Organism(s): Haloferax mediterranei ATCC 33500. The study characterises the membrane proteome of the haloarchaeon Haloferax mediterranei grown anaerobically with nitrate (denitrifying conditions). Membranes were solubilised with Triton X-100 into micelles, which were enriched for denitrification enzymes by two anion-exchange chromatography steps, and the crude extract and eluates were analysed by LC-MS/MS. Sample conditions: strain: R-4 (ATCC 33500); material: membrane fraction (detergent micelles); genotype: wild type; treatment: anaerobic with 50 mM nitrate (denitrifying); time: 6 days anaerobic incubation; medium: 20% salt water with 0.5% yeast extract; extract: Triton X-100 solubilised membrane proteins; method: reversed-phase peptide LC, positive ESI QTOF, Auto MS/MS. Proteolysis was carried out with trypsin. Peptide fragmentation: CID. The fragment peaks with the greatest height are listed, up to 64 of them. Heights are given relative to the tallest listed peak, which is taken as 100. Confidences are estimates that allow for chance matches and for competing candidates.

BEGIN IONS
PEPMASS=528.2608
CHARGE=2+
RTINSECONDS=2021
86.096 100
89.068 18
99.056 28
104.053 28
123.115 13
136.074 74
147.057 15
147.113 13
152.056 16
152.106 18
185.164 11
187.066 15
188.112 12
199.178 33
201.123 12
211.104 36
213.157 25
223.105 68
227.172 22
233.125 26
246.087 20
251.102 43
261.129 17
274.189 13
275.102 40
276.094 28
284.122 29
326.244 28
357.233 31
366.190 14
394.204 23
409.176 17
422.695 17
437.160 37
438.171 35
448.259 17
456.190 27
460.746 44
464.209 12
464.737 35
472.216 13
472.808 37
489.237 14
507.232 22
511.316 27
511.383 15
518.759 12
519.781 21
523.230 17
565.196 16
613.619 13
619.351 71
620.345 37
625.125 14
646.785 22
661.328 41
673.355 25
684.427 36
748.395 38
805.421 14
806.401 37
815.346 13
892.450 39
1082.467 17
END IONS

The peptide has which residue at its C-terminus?
Arginine (R).

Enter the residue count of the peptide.
It has 9 residues.

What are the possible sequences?
YSGEPYIAR (confident, 98%)

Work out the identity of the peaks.
| m/z | ion |
|---|---|
| 86.096 | imm(L/I) |
| 136.074 | imm(Y) |
| 223.105 | a2 |
| 251.102 | b2 |
| 284.122 | int. GEP |
| 366.190 | y6-NH3²⁺ |
| 394.204 | y7-H2O²⁺ |
| 437.160 | b4 |
| 619.351 | y5 |
| 748.395 | y6 |
| 805.421 | y7 |
| 892.450 | y8 |

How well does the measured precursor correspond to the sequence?
Compared with the calculated m/z (528.2615), the error amounts to -1.2 ppm.

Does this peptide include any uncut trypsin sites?
None.

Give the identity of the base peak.
The peak at m/z 86.096 is assigned to imm(L/I), which represents the immonium ion of leucine or isoleucine.

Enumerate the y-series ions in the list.
y5, y6, y7 and y8.